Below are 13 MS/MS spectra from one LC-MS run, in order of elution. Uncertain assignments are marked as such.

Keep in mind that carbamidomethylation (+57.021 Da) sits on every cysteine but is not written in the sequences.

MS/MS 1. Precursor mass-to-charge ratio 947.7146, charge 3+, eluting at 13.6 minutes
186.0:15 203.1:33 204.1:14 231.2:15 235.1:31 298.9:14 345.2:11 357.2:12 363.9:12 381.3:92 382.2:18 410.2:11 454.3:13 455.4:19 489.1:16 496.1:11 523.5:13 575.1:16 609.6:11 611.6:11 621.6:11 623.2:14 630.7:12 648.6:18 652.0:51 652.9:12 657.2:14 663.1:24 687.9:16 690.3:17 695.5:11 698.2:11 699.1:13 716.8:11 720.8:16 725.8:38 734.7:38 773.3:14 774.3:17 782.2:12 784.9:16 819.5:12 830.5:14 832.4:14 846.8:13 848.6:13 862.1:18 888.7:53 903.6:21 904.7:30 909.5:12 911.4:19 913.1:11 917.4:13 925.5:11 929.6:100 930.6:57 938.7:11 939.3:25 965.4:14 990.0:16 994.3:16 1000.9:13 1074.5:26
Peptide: TENAGDQ[Deamidated]HGGGGGGGSGAAGGGGGENYDDPHK (50%); alternatively TEN[Deamidated]AGDQHGGGGGGGSGAAGGGGGENYDDPHK (25%)
Matched peaks for the first candidate:
203.1  a2
231.2  b2
345.2  b3
381.3  y3
382.2  y3 M+1
652.0  y13^2
725.8  b18-H2O^2
734.7  b18^2
774.3  y6
911.4  b9
913.1  b24^2
1074.5  y9

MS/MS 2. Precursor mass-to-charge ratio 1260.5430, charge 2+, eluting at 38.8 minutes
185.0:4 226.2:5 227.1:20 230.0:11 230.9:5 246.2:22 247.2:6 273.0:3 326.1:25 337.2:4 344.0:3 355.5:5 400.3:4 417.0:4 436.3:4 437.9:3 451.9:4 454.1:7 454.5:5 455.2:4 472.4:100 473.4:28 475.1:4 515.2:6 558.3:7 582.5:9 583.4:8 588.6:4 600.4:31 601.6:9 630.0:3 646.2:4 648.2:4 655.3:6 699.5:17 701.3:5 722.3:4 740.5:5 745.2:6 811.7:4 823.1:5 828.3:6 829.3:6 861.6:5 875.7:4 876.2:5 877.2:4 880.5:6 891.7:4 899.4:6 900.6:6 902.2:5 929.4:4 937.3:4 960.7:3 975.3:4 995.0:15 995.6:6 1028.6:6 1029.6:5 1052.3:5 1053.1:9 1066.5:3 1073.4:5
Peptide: DNWDDDDDENKEEAEVKPEVK as its M+1 isotope (95%)
Molecular formula: C104H155N27O46
Theoretical neutral mass: 2518.0620 Da
Intensity explained: 49%
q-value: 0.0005
Matched peaks:
230.0  b2
246.2  y2
472.4  y4
473.4  y4 M+1
582.5  y5-H2O
600.4  y5
601.6  y5 M+1
646.2  b5
699.5  y6
876.2  b7
995.0  y17^2
1028.6  y9
1029.6  y9 M+1

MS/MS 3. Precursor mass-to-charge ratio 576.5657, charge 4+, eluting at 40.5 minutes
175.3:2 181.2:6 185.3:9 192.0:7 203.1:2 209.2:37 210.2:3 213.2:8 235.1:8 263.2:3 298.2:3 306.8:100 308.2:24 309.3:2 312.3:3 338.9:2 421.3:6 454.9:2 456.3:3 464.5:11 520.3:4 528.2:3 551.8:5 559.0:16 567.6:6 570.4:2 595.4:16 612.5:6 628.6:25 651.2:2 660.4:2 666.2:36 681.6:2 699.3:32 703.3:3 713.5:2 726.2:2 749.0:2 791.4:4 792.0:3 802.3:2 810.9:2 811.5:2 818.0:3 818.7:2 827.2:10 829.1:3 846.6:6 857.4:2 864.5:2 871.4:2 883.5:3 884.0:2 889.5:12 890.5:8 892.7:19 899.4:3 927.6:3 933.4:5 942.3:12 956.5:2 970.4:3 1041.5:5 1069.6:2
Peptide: AHVIVMAATNRPN[Deamidated]SIDPALRR (75%); alternatively AHVIVMAATN[Deamidated]RPNSIDPALRR (15%)
Matched peaks for the first candidate:
181.2  a2
209.2  b2
306.8  y5^2
308.2  b3
421.3  b4
464.5  y8^2
520.3  b5
570.4  y10^2
595.4  y5-NH3 or y16^3
612.5  y5
628.6  y17^3
666.2  y18^3
699.3  y19^3
791.4  y14^2
827.2  y15^2
846.6  b16^2
892.7  y16^2
927.6  y8
942.3  y17^2

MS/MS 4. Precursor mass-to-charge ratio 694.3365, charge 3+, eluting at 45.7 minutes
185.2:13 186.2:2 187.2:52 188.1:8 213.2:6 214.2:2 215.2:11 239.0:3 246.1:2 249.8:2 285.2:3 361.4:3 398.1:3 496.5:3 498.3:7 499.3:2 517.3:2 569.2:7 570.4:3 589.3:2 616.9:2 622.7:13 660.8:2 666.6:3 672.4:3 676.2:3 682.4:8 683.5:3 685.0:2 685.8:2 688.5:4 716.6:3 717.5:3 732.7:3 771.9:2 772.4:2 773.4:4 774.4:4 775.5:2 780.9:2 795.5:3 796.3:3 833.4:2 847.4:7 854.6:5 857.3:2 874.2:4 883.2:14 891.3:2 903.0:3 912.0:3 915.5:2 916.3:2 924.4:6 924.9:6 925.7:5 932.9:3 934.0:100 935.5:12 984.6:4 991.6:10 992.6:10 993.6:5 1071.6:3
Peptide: not identified

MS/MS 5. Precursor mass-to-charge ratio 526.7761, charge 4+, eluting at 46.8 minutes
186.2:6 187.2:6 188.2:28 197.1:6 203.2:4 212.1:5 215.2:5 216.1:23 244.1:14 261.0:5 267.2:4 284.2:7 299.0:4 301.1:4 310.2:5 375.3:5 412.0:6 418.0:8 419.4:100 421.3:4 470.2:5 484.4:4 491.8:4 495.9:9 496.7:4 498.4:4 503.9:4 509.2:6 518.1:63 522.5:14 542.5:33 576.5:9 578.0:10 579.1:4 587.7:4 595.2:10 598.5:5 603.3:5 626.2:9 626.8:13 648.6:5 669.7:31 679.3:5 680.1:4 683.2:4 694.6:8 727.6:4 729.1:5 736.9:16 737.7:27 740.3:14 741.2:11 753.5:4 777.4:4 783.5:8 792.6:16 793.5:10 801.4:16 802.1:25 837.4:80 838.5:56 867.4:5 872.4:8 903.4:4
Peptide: GAGDAMEN[Deamidated]GKPGPVQVVLVHK (85%)
Molecular formula: C91H150N26O29S
Theoretical neutral mass: 2103.0783 Da
Intensity explained: 9%
Matched peaks:
186.2  b3
301.1  b4
522.5  p-H2O^4
595.2  y5
679.3  y13^2
729.1  b8-H2O
736.9  y14^2
801.4  y15^2

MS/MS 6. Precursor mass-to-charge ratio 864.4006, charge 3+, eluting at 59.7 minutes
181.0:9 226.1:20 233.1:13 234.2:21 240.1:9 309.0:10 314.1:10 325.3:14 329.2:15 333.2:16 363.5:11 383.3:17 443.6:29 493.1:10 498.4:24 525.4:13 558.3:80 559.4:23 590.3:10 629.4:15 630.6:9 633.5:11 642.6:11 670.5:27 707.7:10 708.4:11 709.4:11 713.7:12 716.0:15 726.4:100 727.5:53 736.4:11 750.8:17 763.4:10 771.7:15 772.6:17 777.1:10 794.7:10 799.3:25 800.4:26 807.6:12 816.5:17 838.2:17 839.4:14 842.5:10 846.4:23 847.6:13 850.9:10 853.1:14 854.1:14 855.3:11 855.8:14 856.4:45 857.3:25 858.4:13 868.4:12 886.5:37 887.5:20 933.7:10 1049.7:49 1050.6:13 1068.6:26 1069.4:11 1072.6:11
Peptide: RLLDGDEGPN[Deamidated]TGGMGAYCPAPQVSK (95%)
Molecular formula: C108H171N31O39S2
Theoretical neutral mass: 2590.1792 Da
Intensity explained: 56%
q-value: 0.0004
Matched peaks:
234.2  y2
333.2  y3
383.3  b3
498.4  b4
525.4  y9^2
558.3  y5
559.4  y5 M+1
629.4  y6
633.5  b13-H2O^2
642.6  b13^2
670.5  b6
709.4  y7-NH3
726.4  y7
727.5  y7 M+1
736.4  b15^2
856.4  b8
857.3  b8 M+1
868.4  y17^2 or y8-H2O
886.5  y8
887.5  y8 M+1
933.7  b18^2
1049.7  y9
1050.6  y9 M+1
1068.6  b10
1069.4  b10 M+1

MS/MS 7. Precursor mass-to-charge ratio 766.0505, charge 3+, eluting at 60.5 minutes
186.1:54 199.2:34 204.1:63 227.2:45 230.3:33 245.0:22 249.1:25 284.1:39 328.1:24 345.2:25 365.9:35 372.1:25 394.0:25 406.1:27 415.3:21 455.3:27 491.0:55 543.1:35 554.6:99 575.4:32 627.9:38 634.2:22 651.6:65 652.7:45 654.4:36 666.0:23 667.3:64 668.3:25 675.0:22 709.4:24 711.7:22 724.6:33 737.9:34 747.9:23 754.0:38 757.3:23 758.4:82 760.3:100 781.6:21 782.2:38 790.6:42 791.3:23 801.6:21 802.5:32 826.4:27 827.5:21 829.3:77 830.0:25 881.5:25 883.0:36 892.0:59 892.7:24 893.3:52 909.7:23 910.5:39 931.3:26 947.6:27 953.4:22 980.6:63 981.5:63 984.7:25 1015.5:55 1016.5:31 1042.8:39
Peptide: RGGGLLIGGQAWNWASQHGSDK as its M+1 isotope (98%)
Molecular formula: C100H151N33O30
Theoretical neutral mass: 2294.1305 Da
Intensity explained: 32%
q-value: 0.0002
Matched peaks:
186.1  a2
328.1  b4
406.1  y4
415.3  y8^2
455.3  b10^2
491.0  b11^2
543.1  y5
667.3  b7
668.3  b7 M+1
724.6  b8
758.4  y7
781.6  b9
829.3  y8
881.5  a10
909.7  b10
980.6  b11
984.7  y18^2
1015.5  y9
1016.5  y9 M+1

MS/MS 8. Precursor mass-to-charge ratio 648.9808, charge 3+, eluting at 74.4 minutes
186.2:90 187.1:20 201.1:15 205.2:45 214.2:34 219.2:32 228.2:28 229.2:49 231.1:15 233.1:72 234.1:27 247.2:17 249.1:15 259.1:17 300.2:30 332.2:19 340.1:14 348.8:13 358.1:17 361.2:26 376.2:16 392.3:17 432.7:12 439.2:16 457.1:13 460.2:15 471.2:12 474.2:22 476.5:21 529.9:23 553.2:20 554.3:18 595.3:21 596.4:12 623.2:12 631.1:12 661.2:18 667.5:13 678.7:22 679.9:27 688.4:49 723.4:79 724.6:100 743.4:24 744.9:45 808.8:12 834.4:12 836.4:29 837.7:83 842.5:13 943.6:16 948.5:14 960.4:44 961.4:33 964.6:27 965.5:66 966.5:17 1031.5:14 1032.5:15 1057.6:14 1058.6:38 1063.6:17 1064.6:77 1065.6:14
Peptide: EEVVLWMN[Deamidated]TVGPYHNR (95%)
Molecular formula: C87H129N23O26S
Theoretical neutral mass: 1943.9200 Da
Intensity explained: 18%
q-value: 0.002
Matched peaks:
231.1  a2
259.1  b2
340.1  b3-H2O
358.1  b3
439.2  b4-H2O
457.1  b4
529.9  y9^2
595.3  y10^2
688.4  y11^2
743.4  y6
744.9  y12^2
842.5  y7
943.6  y8
1058.6  y9

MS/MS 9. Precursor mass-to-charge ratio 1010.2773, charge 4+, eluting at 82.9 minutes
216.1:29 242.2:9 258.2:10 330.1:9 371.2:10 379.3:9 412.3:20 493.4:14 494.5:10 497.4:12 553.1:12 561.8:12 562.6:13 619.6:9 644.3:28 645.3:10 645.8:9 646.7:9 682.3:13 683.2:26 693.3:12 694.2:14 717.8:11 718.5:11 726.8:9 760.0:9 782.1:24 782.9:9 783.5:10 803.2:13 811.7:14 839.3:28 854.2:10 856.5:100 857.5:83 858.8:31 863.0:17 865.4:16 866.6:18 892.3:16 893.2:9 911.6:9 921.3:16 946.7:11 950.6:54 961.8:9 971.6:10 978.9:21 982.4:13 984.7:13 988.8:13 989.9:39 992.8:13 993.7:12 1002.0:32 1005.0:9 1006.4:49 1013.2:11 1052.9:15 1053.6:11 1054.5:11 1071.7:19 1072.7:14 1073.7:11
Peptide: KLHDEEIQELQAQIQEQHVQ[Deamidated]IDVDVSKPDLTAALR (25%); alternatively KLHDEEIQELQAQIQ[Deamidated]EQHVQIDVDVSKPDLTAALR (15%); alternatively KLHDEEIQELQAQ[Deamidated]IQEQHVQIDVDVSKPDLTAALR (15%); alternatively KLHDEEIQELQAQIQEQ[Deamidated]HVQIDVDVSKPDLTAALR (15%)
Matched peaks for the first candidate:
242.2  b2
379.3  b3
412.3  y4-H2O
497.4  b8^2
561.8  b9^2
644.3  y6
645.3  y6 M+1
717.8  b12^2
782.1  b13^2
856.5  y8
865.4  b7
921.3  y17^2
984.7  y9
989.9  y18^2 or b25^3
1071.7  y10
1072.7  y10 M+1

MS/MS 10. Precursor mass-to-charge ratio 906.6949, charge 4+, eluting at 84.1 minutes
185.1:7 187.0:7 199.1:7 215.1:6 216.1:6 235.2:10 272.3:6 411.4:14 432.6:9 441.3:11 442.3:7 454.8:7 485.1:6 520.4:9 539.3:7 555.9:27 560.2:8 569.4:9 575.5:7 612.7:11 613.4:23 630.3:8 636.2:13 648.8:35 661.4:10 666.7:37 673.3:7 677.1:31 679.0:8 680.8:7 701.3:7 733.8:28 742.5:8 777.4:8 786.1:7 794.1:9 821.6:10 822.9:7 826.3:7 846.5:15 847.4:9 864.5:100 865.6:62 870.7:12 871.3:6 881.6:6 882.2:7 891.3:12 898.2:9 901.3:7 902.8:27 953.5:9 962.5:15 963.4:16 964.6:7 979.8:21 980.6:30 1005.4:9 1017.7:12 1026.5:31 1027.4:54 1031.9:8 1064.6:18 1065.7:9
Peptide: HDREGLLSMAN[Deamidated]AGPNTNGSQFFITTVPTPHLDGK (70%); alternatively HDREGLLSMANAGPNTN[Deamidated]GSQFFITTVPTPHLDGK (20%)
Matched peaks for the first candidate:
235.2  b2-H2O
411.4  b7^2
454.8  b8^2
520.4  b9^2 or b4-H2O
555.9  b10^2
569.4  y5
613.4  b11^2 or b18^3
648.8  b12^2
666.7  y6
677.1  b13^2
733.8  b21^3
821.6  b7
846.5  y8-H2O
847.4  y8-H2O M+1
864.5  y8
865.6  y8 M+1
881.6  b17-H2O^2
953.5  b19-H2O^2 or b27^3
962.5  b19^2
963.4  y9
964.6  y9 M+1
1017.7  b20-H2O^2
1026.5  b20^2
1064.6  y10
1065.7  y10 M+1

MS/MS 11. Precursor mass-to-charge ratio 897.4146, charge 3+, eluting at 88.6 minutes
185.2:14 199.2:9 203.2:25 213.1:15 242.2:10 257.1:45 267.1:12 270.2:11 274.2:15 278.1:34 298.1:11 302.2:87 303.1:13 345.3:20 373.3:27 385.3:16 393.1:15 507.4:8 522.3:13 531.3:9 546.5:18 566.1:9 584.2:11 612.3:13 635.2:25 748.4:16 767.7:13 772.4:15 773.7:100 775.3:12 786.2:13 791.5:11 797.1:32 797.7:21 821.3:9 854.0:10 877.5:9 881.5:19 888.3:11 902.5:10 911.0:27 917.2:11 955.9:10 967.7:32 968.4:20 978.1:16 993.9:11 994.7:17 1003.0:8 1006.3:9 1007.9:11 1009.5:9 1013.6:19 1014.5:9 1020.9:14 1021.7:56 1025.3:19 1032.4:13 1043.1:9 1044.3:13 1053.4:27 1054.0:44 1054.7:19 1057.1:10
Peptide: VAMAPDGN[Deamidated]GGLYCALADHQILEDMK (95%)
Molecular formula: C114H180N30O39S3
Theoretical neutral mass: 2689.2186 Da
Intensity explained: 43%
Matched peaks:
274.2  a3
278.1  y2
302.2  b3
345.3  a4
373.3  b4
393.1  y3
507.4  y8^2
522.3  y4
635.2  y5
748.4  y6
772.4  y13^2
773.7  y21^3
797.1  y22^3
854.0  y14^2
967.7  y17^2
1013.6  y8
1014.5  y8 M+1
1025.3  y18^2
1053.4  y19^2

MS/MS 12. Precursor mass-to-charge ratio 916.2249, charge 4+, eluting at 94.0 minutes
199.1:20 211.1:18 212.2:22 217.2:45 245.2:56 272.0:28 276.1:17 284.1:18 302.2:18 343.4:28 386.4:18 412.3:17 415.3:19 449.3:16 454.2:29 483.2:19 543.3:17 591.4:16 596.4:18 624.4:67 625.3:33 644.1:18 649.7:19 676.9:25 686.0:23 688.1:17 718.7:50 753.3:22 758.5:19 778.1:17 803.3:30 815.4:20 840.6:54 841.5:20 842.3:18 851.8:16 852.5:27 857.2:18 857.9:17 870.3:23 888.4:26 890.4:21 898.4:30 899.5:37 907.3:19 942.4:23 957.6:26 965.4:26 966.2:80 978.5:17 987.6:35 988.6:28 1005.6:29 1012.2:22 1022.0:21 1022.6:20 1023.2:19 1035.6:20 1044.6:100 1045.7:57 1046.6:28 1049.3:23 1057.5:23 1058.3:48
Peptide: VVQGHQQLDSYKN[Deamidated]GFLNLALPFFGFSEPLAAPR (80%); alternatively VVQGHQQLDSYKNGFLN[Deamidated]LALPFFGFSEPLAAPR (10%)
Matched peaks for the first candidate:
199.1  b2
272.0  y2
343.4  y3
596.4  y11^2
624.4  y6
625.3  y6 M+1
718.7  y13^2
753.3  y7
803.3  y22^3
840.6  y8
841.5  y8 M+1
890.4  b8
899.5  b16-H2O^2
987.6  y9
988.6  y9 M+1
1005.6  b9
1022.0  b18^2
1044.6  y10
1045.7  y10 M+1
1057.5  b19^2

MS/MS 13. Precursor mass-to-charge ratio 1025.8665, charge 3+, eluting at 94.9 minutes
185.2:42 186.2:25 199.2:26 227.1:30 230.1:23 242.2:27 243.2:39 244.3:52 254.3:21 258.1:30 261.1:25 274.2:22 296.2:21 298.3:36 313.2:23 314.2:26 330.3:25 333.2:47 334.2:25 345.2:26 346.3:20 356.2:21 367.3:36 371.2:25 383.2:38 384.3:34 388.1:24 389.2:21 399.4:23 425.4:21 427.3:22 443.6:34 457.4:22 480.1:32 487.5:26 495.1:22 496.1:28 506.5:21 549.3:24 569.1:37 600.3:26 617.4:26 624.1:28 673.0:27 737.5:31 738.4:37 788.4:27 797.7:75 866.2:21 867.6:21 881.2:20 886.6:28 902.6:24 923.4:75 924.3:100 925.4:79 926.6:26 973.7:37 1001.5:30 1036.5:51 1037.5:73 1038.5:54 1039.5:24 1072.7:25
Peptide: LRELFDQAVSNAPCIVFIDEIDAITPK as its M+1 isotope (98%)
Molecular formula: C138H220N34O43S
Theoretical neutral mass: 3073.5794 Da
Intensity explained: 24%
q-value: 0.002
Matched peaks:
242.2  a2
244.3  y2
330.3  b5^2
345.2  y3
388.1  b6^2
399.4  b3
487.5  b8^2
673.0  b12^2
737.5  y13^2
866.2  y15^2
886.6  y8
902.6  b7
973.7  b8
1001.5  y9
1037.5  b18^2
1072.7  b9

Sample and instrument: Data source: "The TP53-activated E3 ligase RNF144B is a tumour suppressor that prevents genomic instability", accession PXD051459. This sample is of Mus musculus origin. The study asks which proteins the TP53 target E3 ubiquitin ligase RNF144B controls during suppression of transformation. Oncogene-expressing (E1A and HRas G12V) mouse embryonic fibroblasts carrying a control shRNA against Renilla luciferase or an shRNA against Rnf144b were compared by label-free steady-state proteomics in three biological replicates each. Conditions of this sample: material: oncogene-expressing (E1A, HRas G12V) mouse embryonic fibroblasts; genotype: Rnf144b knockdown (shRNA); medium: DMEM with 10% FBS. Proteins were subjected to digestion with trypsin. Spectra were recorded on Orbitrap Eclipse using HCD fragmentation. Fragment masses are of low resolution, good to about 0.5 m/z.